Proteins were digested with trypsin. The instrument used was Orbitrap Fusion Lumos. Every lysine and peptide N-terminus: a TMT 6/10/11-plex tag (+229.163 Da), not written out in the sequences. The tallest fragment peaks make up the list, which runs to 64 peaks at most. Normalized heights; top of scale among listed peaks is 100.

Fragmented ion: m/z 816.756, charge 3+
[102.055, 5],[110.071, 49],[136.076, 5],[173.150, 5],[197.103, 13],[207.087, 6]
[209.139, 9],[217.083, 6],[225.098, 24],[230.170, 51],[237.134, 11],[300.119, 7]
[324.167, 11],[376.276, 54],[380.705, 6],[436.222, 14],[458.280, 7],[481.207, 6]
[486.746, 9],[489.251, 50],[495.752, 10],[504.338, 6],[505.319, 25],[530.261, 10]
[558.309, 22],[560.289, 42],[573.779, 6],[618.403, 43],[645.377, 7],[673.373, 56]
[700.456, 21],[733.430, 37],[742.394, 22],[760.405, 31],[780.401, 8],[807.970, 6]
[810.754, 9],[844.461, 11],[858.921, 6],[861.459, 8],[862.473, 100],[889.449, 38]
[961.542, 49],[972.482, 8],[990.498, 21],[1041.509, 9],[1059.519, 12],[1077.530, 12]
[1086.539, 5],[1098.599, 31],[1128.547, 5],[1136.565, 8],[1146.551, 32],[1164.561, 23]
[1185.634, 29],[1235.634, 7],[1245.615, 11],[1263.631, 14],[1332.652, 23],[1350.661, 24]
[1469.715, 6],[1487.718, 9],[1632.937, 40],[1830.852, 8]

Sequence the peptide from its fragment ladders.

The precursor ion (m/z 816.756, charge 3+) has a neutral mass of 2447.246 Da.

y ladder as read from the C-terminus, with water plus a proton (19.018) as the base:
y1 376.276: +357.258 = K(+229.16)
y2 505.319: +129.043 = E
y3 618.403: +113.084 = L/I
y4 733.430: +115.027 = D
y5 862.473: +129.043 = E
y6 961.542: +99.069 = V
y7 1098.599: +137.057 = H
y8 1185.634: +87.035 = S
What remains between the final y ion and the whole peptide (MH+)? 1262.62 = unidentified residues

b ions in order from the N-terminus, measured from a proton (1.007):
b 489.251: +488.244 = tentatively M + Q, after taking off the terminal +229.16, order unknown
b 560.289: +71.038 = A
b 673.373: +113.084 = L/I
b 760.405: +87.032 = S
b 889.449: +129.044 = E
b 990.498: +101.049 = T
b 1077.530: +87.032 = S
b 1164.561: +87.031 = S
b 1263.631: +99.070 = V
b 1350.661: +87.030 = S
b 1487.718: +137.057 = H
b 1830.852: +343.134 = unidentified residues
The last b ion falls 599.39 short of MH+ minus water, which corresponds to unidentified residues

So far the sequence reads {488.244}ALSETSSVSHVEDLEK, with masses in place of the unread parts. Leu and Ile weigh the same, so both are written L.

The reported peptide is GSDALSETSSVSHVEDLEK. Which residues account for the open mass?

[TMT6plex]-GSD accounts for the 488.244 gap (calc. 488.243).
The peptide's calculated mass is 2447.243 Da.

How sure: secure
Fragment assignments: 376.276: y1, 505.319: y2, 618.403: y3, 733.430: y4, 862.473: y5, 961.542: y6, 1098.599: y7, 1185.634: y8, 489.251: b3, 560.289: b4, 673.373: b5, 760.405: b6, 889.449: b7, 990.498: b8, 1077.530: b9, 1164.561: b10, 1263.631: b11, 1350.661: b12, 1487.718: b13, 1830.852: b16, 972.482: b17^2, 844.461: y5-18, 742.394: b6-18, 1059.519: b9-18, 1146.551: b10-18, 1245.615: b11-18, 1332.652: b12-18, 1469.715: b13-18, 645.377: a5, 861.459: a7, 1136.565: a10, 1235.634: a11, 810.754: p-18^3, 197.103: int SH-28, 207.087: int SH-18, 209.139: int HV-28, 217.083: int SE, 225.098: int SH, 237.134: int HV, 324.167: int VSH, 481.207: int HVED, 102.055: imm E, 110.071: imm H, 230.170: cleaved tag